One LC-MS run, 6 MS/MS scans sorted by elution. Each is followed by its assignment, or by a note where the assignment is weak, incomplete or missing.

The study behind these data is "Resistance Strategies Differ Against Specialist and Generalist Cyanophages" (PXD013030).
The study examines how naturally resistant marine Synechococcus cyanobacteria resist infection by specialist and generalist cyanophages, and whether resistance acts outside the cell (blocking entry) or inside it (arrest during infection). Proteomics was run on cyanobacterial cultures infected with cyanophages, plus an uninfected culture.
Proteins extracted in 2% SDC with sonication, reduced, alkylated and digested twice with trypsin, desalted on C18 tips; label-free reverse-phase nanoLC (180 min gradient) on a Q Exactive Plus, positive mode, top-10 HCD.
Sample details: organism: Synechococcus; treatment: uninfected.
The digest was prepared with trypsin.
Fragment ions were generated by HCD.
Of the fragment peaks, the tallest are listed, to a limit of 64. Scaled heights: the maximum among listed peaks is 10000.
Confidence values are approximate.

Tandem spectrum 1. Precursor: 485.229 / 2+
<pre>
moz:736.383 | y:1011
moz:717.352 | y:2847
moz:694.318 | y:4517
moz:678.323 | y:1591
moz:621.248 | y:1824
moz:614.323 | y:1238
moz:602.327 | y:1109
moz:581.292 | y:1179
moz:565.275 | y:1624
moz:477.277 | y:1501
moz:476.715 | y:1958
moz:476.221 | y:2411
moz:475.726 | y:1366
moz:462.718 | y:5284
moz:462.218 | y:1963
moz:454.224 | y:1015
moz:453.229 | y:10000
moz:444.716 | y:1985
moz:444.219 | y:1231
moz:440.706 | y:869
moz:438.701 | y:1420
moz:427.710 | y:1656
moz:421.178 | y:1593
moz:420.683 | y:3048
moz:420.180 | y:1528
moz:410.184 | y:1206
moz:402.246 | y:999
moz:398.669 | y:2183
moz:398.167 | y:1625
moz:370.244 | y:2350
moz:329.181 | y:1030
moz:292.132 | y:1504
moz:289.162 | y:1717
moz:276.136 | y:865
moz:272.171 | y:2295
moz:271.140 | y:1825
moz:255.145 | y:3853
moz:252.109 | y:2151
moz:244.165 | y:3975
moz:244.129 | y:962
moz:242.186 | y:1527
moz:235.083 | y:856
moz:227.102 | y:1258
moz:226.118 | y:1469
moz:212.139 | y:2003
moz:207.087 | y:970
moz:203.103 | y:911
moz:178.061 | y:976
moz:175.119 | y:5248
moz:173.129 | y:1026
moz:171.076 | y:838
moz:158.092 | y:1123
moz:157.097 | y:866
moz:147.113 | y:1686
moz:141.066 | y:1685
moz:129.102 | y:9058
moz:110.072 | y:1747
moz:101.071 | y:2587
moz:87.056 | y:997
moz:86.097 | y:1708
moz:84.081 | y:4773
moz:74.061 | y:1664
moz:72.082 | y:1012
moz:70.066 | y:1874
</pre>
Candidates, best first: {"M[+15.9949]KEM[+31.9898]LNR": "good"}
Marked peaks: 84.081 imm K-NH3 | 86.097 imm L/I | 87.056 imm N | 158.092 y1-NH3 | 175.119 y1 | 212.139 b2-CH4SO | 276.136 b2 | 289.162 y2 | 402.246 y3 | 453.229 precursor-CH4SO^2 | 476.221 precursor-H2O^2 | 476.715 precursor-NH3^2 | 565.275 y4 | 694.318 y5

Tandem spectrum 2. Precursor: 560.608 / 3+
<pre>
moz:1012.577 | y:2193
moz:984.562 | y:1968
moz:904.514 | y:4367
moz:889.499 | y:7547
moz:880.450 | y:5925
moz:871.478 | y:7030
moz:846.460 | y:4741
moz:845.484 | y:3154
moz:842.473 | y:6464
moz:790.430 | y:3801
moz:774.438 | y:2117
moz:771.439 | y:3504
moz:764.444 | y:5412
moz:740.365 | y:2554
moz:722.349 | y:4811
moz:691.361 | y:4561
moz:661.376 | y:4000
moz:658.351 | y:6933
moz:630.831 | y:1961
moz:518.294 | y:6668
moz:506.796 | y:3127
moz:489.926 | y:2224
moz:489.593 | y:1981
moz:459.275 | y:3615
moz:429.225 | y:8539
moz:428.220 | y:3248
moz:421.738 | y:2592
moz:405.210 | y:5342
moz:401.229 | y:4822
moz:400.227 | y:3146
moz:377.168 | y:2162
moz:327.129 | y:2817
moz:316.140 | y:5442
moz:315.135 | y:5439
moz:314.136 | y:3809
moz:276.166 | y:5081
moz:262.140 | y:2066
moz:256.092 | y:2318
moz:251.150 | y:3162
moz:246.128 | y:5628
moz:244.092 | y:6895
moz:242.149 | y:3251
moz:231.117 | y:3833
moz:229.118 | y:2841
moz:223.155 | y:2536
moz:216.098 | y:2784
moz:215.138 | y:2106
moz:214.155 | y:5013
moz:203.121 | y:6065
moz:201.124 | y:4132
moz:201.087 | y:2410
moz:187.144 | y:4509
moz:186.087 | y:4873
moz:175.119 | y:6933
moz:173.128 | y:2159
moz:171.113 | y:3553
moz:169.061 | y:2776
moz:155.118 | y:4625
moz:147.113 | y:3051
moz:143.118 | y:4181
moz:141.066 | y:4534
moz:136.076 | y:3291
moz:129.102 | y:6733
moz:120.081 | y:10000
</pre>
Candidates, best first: no reliable match

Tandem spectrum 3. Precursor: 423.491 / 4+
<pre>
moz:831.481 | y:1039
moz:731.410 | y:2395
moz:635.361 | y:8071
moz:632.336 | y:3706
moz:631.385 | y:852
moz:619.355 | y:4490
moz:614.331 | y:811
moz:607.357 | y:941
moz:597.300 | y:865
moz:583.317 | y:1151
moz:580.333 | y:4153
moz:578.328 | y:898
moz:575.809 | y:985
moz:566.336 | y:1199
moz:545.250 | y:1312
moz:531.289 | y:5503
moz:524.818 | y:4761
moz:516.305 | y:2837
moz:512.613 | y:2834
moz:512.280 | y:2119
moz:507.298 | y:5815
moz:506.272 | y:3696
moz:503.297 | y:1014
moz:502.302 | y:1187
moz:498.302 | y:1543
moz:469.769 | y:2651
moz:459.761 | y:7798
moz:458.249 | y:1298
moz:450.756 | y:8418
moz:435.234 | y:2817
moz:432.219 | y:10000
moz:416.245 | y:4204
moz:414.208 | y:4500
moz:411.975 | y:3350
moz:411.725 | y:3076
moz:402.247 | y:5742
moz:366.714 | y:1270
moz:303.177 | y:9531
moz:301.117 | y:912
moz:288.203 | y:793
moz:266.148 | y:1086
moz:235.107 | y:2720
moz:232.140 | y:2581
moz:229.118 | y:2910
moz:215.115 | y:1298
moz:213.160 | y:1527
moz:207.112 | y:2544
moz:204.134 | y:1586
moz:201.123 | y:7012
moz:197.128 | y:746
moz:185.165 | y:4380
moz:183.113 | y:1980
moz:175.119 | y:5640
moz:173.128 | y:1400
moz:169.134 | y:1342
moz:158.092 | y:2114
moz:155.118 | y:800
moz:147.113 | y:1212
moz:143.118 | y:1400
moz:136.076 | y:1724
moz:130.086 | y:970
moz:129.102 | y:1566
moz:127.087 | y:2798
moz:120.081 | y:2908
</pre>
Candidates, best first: {"LRLDHPVSLQVEAGR with an M+1 precursor": "firm"}
Marked peaks: 127.087 b2-NH3^2 | 158.092 y1-NH3 | 169.134 int(PV-CO) | 173.128 int(SL-CO) | 175.119 y1 | 183.113 int(SL-H2O) | 197.128 int(PV) | 201.123 int(SL) | 215.115 y2-NH3 | 229.118 int(LD) | 232.140 y2 | 266.148 y5^2 | 303.177 y3 | 366.714 b6^2 | 414.208 y4-H2O | 416.245 b7^2 | 432.219 y4 | 450.756 b8-H2O^2 | 459.761 b8^2 | 498.302 b4 | 507.298 b9-H2O^2 | 516.305 b9^2 | 531.289 y5 | 580.333 b10^2 | 635.361 b5 | 831.481 b7

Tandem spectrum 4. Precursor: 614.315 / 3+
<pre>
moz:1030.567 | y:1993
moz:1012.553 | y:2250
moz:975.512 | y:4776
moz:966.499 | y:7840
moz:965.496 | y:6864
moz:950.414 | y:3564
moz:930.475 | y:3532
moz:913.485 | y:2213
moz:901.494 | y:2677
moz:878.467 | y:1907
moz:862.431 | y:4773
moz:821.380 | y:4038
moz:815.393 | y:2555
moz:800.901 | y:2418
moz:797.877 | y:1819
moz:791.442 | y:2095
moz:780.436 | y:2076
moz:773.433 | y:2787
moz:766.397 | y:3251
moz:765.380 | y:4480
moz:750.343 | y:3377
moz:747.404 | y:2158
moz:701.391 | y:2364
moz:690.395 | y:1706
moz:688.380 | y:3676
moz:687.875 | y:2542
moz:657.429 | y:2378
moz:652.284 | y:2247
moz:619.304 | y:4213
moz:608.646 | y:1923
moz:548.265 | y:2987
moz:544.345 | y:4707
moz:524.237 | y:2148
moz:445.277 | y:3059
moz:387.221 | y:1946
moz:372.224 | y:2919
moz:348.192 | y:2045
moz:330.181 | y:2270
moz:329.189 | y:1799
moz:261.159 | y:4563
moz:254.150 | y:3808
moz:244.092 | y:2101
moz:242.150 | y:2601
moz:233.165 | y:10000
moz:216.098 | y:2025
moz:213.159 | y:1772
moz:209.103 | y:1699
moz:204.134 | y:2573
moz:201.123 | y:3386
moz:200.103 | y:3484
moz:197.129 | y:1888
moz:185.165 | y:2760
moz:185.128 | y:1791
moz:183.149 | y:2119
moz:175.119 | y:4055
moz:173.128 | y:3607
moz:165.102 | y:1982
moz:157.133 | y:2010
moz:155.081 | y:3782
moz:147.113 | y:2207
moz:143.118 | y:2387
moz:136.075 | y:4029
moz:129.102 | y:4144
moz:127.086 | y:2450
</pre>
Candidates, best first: {"AHPGLTITVEAMATQGDK with an M+1 precursor": "firm"}
Marked peaks: 129.102 y1-H2O | 147.113 y1 | 209.103 b2 | 387.221 b8-H2O^2 | 548.265 y5 | 619.304 y6 | 690.395 b7 | 750.343 y7 | 773.433 b8-H2O | 791.442 b8 | 821.380 y8 | 950.414 y9

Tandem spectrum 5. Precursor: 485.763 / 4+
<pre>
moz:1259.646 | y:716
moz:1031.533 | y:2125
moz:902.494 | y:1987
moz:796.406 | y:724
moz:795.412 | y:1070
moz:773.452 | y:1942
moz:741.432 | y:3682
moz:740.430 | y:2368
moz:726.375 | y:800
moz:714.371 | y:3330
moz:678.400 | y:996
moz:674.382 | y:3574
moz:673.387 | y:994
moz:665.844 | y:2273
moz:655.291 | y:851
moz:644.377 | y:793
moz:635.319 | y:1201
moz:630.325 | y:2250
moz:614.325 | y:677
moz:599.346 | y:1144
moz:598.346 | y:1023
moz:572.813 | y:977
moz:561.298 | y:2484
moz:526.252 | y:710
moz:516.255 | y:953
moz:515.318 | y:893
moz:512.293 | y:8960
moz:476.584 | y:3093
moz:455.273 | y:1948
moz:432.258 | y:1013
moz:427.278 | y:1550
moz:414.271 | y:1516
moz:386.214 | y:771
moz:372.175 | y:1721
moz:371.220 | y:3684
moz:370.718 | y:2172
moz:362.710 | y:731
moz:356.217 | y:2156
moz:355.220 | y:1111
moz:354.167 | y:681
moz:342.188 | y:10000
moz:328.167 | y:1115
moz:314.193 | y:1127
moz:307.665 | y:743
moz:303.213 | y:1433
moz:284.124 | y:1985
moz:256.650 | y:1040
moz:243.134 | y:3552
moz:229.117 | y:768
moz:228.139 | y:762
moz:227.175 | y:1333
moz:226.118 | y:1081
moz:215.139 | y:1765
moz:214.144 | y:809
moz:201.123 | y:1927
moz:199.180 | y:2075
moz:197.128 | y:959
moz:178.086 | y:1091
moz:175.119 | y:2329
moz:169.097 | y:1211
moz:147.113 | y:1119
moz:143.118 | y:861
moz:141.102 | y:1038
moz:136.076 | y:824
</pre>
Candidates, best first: {"RGQLGPADLEEVLEEKR with an M+1 precursor": "firm"}
Marked peaks: 141.102 int(PA-CO) | 169.097 int(PA) | 175.119 y1 | 201.123 int(DL-CO) | 215.139 int(LE-CO) | 226.118 int(GPA) | 228.139 b4^2 | 229.117 int(DL) | 243.134 int(LE) | 256.650 b5^2 | 284.124 int(PAD) | 303.213 y2 | 314.193 a3 | 342.188 b3 | 354.167 int(LEE-H2O) | 372.175 int(LEE) | 427.278 a4 | 432.258 y3 | 455.273 b4 | 476.584 y12^3 | 512.293 b5 | 526.252 int(PADLE) | 561.298 y4 | 572.813 y9^2 | 630.325 y10^2 | 655.291 int(PADLEE) | 665.844 y11^2 | 674.382 y5 | 714.371 y12^2 | 773.452 y6 | 795.412 b8 | 902.494 y7 | 1031.533 y8 | 1259.646 y10

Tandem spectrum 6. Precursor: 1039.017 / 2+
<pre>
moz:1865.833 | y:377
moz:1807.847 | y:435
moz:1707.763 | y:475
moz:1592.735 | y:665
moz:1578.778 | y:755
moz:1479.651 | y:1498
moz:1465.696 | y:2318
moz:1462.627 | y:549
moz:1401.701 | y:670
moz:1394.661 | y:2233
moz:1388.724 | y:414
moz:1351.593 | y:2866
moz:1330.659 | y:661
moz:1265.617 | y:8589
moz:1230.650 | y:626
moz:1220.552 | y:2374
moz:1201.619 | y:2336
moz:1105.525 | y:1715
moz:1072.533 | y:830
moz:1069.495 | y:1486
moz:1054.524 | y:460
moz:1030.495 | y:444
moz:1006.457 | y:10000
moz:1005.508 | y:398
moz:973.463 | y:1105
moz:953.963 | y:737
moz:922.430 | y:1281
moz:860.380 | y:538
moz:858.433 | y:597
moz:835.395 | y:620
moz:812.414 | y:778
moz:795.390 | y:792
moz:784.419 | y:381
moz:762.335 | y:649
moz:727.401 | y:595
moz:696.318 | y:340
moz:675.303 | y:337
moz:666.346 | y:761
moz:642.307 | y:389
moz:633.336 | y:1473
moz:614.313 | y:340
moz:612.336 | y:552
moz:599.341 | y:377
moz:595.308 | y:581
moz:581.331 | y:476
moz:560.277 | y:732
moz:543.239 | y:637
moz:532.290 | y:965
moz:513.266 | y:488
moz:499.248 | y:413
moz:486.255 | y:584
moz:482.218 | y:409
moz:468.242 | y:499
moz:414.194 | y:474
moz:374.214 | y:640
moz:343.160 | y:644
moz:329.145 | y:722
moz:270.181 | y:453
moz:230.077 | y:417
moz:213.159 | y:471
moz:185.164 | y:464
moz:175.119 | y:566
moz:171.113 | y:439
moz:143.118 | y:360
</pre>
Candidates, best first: {"GIVN[+0.9840]NLAEPVFSSDTPM[+15.9949]IR": "fair", "GIVNN[+0.9840]LAEPVFSSDTPM[+15.9949]IR": "speculative"}
The doubt is over which residue is modified.
Marked peaks under the best match: 143.118 a2 | 171.113 b2 | 175.119 y1 | 185.164 int(IV-CO) | 213.159 int(IV) | 230.077 int(N[+0.9840]N) | 270.181 b3 | 329.145 int(VN[+0.9840]N) | 343.160 int(N[+0.9840]NL) | 414.194 int(N[+0.9840]NLA) | 499.248 b5 | 532.290 y4 | 595.308 b6-NH3 | 612.336 b6 | 633.336 y5 | 666.346 b7-NH3 | 784.419 a8 | 795.390 b8-NH3 | 812.414 b8 | 835.395 y7 | 858.433 y8-CH4SO | 922.430 y8 | 953.963 y17^2 | 1030.495 precursor-NH3^2 | 1069.495 y9 | 1201.619 y11-CH4SO | 1265.617 y11 | 1330.659 y12-CH4SO | 1394.661 y12 | 1401.701 y13-CH4SO | 1465.696 y13 | 1578.778 y14 | 1807.847 y16